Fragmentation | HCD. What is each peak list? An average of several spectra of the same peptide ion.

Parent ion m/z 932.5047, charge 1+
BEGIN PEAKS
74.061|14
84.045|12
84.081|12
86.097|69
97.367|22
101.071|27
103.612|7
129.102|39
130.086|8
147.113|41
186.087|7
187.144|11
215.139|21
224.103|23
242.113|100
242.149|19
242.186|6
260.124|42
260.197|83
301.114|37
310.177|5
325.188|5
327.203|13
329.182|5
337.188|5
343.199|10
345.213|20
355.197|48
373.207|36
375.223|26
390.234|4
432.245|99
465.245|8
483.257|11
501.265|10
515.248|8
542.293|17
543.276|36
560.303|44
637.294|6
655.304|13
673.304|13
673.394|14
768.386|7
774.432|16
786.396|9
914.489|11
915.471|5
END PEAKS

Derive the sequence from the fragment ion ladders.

The 1+ precursor ion, m/z 932.5047, has neutral mass 931.497 Da.

y ladder (C-terminus first), start = water + proton (19.018):
y1 147.113: +128.095 = K
y2 260.197: +113.084 = L/I
y3 375.223: +115.026 = D
y4 432.245: +57.022 = G
y5 560.303: +128.058 = Q
y7 774.432: +214.129 = a gap that fits L/I + T (order open)
What is left from the last y ion to MH+: 158.07 = a gap that fits A + S, or G + T (order open)

The b-ion series, read from the N-terminus, with a start of 1.007 (one proton):
b ion 260.124: +259.117 = a gap that fits C + R, or K + M, or M + Q (order open)
b ion 373.207: +113.083 = L/I
b ion 501.265: +128.058 = Q
b ion 786.396: +285.131 = a gap that fits E + R, or V + W (order open)
Remaining mass between the last b ion and MH+ - H2O: 128.10 = K

Joining the ladders at b 260.124 and y 774.432: 101.04 = T

Combined: <gap 158.07>TLQGDLK. These steps give only the mass of each gap. L is written for L/I.

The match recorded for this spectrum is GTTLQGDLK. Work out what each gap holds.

GT weighs 158.069, for the gap of 158.07.
The whole peptide comes to 931.497 Da, against 931.497 measured.

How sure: 0.99
Fragment assignments:
| m/z | ion |
|---|---|
| 432.25 | y4 |
| 260.20 | y2 |
| 86.10 | imm L/I |
| 355.20 | b4-H2O |
| 560.30 | y5 |
| 260.12 | b3 |
| 147.11 | y1 |
| 129.10 | y1-H2O |
| 301.11 | int QGD |
| 373.21 | b4 |
| 543.28 | y5-NH3 |
| 101.07 | imm Q |
| 375.22 | y3 |
| 215.14 | int TL |
| 345.21 | a4 |
| 242.15 | int LQ |
| 542.29 | y5-H2O |
| 774.43 | y7 |
| 74.06 | imm T |
| 655.30 | b7-H2O |
| 84.05 | imm Q-NH3 |
| 84.08 | imm K-NH3 |
| 483.26 | b5-H2O |
| 914.49 | p-H2O |
| 187.14 | int TL-CO |
| 501.27 | b5 |
| 343.20 | int TLQ |
| 786.40 | b8 |
| 186.09 | int QG |
| 768.39 | b8-H2O |
| 242.19 | y2-H2O |
| 325.19 | int TLQ-H2O |
| 915.47 | p-NH3 |